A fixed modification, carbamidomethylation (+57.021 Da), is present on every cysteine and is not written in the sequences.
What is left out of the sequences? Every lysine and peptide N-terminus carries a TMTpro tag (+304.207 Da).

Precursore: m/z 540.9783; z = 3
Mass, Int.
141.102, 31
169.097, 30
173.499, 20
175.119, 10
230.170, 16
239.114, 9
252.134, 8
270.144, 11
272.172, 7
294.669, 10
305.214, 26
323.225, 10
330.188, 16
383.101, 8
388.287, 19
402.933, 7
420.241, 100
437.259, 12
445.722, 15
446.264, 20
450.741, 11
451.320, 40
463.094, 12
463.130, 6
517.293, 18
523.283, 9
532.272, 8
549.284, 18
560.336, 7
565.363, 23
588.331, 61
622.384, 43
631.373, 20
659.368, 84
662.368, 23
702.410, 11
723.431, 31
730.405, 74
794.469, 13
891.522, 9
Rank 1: DPAAAPATGNK
Match probability: 99%
Molecular formula: C58[13C]14H119N15[15N]4O22; Bond coverage: 10 of 10; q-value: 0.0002; Species: Rattus norvegicus; Residues whose order the peaks leave open: none
What each peak is: b1 = 420.241; b4 = 659.368; b5 = 730.405; b3 = 588.331; y3 = 622.384; y1 = 451.320; int. PA-CO = 141.102; y4 = 723.431; int. PA = 169.097; intact tag = 305.214; y2 = 565.363; y6^2+ = 446.264; a4 = 631.373; b2 = 517.293; y5 = 794.469; y6-H2O^2+ = 437.259; int. PAT = 270.144; a5 = 702.410; y6 = 891.522; int. PAT-H2O = 252.134; a3 = 560.336

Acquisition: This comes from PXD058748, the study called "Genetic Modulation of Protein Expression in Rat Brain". The sample was taken from Rattus norvegicus. Conditions of this sample: material: whole brain. Protease for the digest: trypsin. Acquisition: HCD on Orbitrap Fusion.